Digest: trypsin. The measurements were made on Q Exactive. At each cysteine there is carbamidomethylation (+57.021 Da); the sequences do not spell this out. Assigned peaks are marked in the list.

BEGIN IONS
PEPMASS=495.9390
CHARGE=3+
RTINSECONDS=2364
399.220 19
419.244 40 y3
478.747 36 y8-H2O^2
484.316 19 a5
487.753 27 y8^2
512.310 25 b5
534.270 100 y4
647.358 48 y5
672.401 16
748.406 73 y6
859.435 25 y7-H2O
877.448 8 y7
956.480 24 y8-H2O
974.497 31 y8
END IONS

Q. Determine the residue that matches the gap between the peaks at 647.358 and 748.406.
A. The distance between the peaks is 101.048, which fits the residue mass of threonine (T), 101.048.

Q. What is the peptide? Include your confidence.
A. LIEGVPETLDMLR (0.99)